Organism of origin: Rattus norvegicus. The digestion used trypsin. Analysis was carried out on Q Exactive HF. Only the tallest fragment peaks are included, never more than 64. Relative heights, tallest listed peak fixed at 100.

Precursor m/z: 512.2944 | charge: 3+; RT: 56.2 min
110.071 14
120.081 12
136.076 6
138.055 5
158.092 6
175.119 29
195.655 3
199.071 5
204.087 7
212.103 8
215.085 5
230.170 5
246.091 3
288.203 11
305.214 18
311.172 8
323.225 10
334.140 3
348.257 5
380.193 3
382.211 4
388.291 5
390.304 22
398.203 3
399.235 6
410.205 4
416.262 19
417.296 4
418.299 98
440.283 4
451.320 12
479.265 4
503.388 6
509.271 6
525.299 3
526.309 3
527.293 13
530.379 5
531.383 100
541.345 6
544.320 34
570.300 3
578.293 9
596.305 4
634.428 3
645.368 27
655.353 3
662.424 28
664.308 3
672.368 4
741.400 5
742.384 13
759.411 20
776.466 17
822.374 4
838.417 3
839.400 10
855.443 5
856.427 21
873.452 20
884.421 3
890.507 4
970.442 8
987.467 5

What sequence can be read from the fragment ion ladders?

Precursor m/z 512.2944, charge 3+, neutral mass 1533.861 Da.

y series, read from the C-terminus, beginning at water plus a proton (19.018):
y1 175.119: +156.101 = R
y2 288.203: +113.084 = L/I
y3 416.262: +128.059 = Q
y4 544.320: +128.058 = Q
y5 645.368: +101.048 = T
y6 759.411: +114.043 = N
y7 873.452: +114.041 = N
Last y ion to MH+: 661.42 = a gap of unknown composition

b ladder, starting at 1.007 for a proton, read from the N-terminus:
b1 418.299: +417.292 = L/I with the terminal +304.21
b2 531.383: +113.084 = L/I
b3 662.424: +131.041 = M
b4 776.466: +114.042 = N
b5 890.507: +114.041 = N

matched_peptide = (tmtpro)-ILMNNTQQLR; calculated_mass = 1533.862 Da. Caveat: nothing in these steps tells L from I.

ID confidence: near certain
Fragment assignments:
* 158.092 = y1-17
* 175.119 = y1
* 246.091 = int MN
* 288.203 = y2
* 305.214 = cleaved tag
* 390.304 = a1
* 399.235 = y3-17
* 416.262 = y3
* 418.299 = b1
* 503.388 = a2
* 526.309 = y4-18
* 527.293 = y4-17
* 531.383 = b2
* 544.320 = y4
* 634.428 = a3
* 645.368 = y5
* 662.424 = b3
* 741.400 = y6-18
* 742.384 = y6-17
* 759.411 = y6
* 776.466 = b4
* 855.443 = y7-18
* 856.427 = y7-17
* 873.452 = y7
* 890.507 = b5
* 987.467 = y8-17